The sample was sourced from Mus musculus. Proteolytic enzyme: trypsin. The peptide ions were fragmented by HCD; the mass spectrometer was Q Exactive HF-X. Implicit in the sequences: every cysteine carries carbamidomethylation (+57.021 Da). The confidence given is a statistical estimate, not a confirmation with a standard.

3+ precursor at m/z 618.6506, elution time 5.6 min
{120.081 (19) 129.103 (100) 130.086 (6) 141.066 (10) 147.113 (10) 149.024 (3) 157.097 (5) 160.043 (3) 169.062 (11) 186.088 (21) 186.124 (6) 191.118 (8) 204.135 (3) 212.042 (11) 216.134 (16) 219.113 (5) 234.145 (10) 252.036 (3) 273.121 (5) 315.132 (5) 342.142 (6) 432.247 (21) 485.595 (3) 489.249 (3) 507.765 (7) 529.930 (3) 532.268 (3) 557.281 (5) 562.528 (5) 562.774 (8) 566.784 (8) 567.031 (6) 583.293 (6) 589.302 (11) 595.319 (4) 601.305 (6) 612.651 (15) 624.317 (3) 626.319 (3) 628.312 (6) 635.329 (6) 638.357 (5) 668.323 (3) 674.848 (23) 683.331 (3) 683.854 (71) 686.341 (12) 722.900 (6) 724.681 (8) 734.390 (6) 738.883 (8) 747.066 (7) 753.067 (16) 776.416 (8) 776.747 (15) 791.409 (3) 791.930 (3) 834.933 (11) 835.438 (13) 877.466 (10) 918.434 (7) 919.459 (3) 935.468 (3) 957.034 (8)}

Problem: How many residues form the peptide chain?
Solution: 18 residues.

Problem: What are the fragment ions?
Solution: [(129.103, "y_1-H2O"), (130.086, "y_1-NH3"), (147.113, "y_1"), (169.062, "b_2-NH3"), (186.088, "b_2"), (216.134, "y_2-H2O"), (234.145, "y_2"), (273.121, "b_3"), (342.142, "b_4-H2O"), (432.247, "y_4"), (489.249, "b_10²⁺"), (507.765, "y_9²⁺"), (583.293, "b_12²⁺"), (612.651, "precursor-H2O³⁺"), (626.319, "y_12-H2O²⁺"), (635.329, "y_12²⁺"), (674.848, "y_13-H2O²⁺"), (683.854, "y_13²⁺"), (776.416, "y_7"), (791.409, "y_15²⁺"), (834.933, "y_16²⁺"), (835.438, "y_16²⁺ 13C"), (877.466, "y_8")]

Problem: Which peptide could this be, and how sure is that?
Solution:
1. ANSSKPPTGHTSKEPTSK (confidence 99%)

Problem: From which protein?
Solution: Aurora kinase A (Aurka, P97477), residues 376 to 393.

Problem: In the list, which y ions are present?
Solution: y1, y2, y4, y7, y8, y9, y12, y13, y15 and y16.